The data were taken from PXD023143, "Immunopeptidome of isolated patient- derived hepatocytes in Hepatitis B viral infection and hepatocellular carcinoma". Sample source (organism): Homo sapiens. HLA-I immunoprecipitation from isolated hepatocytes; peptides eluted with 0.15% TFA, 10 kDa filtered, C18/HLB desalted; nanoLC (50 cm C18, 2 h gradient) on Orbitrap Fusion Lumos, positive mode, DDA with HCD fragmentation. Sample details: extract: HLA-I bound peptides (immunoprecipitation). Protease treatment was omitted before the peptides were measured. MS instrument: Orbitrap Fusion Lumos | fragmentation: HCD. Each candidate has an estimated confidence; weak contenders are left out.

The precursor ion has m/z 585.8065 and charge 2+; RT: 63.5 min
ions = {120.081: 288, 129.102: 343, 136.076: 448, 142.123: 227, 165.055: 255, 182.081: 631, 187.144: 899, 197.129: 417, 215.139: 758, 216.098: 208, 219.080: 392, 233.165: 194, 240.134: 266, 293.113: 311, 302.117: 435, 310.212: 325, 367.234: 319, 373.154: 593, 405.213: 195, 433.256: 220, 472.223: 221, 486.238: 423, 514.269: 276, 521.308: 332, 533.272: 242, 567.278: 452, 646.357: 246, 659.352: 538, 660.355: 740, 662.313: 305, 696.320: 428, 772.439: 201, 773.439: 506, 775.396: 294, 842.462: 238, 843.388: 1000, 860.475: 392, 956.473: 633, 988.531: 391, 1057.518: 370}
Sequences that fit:
- ITIFEKQEY: near certain
Mods: none | Backbone bonds with an ion: 6 of 8 | Protein match: Dihydropyrimidine dehydrogenase [NADP(+)] (DPYD, Q12882) | Location: 214-222 | Species: Homo sapiens | Precursor neutral mass: 1169.598 Da
Peaks accounted for: y1 at 182.081, y4 at 567.278, y5 at 696.320, y6 at 843.388, y7 at 956.473, y8 at 1057.518, b2 at 215.139, y2-H2O at 293.113, b2-H2O at 197.129, b3-H2O at 310.212, a2 at 187.144, FEK internal at 405.213, FEKQ internal at 533.272, F immonium at 120.081, Y immonium at 136.076